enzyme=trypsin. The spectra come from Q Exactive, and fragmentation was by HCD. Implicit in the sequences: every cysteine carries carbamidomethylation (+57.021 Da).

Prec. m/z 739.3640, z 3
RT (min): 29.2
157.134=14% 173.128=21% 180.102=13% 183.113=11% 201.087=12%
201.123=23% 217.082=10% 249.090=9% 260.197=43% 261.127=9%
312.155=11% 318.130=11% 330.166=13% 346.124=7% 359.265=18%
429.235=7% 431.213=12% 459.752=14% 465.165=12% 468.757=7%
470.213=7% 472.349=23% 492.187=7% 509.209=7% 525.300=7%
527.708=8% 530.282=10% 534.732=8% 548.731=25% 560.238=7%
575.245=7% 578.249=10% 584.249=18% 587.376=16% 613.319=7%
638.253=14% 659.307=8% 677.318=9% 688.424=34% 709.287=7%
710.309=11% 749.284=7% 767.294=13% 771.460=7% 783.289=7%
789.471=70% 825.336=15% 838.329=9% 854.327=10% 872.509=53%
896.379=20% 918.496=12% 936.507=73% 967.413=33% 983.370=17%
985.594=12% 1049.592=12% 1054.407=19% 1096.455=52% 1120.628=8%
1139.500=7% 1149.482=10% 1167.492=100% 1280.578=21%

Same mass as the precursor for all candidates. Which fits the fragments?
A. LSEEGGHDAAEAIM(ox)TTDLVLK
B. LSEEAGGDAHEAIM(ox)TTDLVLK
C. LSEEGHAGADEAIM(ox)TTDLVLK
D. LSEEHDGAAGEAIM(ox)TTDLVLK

A
Looking at matched b and y ions, we get 22 for A, 19 for B, 19 for C and 19 for D.

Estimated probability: 0.99
Peaks accounted for:
ion	m/z
a2	173.128
b2-H2O	183.113
internal AE	201.087
b2	201.123
internal SE	217.082
internal M(ox)T	249.090
y2	260.197
internal IM(ox)	261.127
b3-H2O	312.155
internal TTD	318.130
b3	330.166
internal SEE	346.124
y3	359.265
internal TDLV	429.235
internal TTDL	431.213
y8-H2O 2+	459.752
internal M(ox)TTD	465.165
y8 2+	468.757
y4	472.349
y9 2+	525.300
b11 2+	548.731
b12-H2O 2+	575.245
b12 2+	584.249
y5	587.376
y6	688.424
b7	710.309
y7-H2O	771.460
y7	789.471
b8	825.336
y8-CH4SO	872.509
b9	896.379
y8-H2O	918.496
y8	936.507
b10	967.413
y9-CH4SO	985.594
y9	1049.592
b11	1096.455
y10	1120.628
a12	1139.500
b12-H2O	1149.482
b12	1167.492
b13	1280.578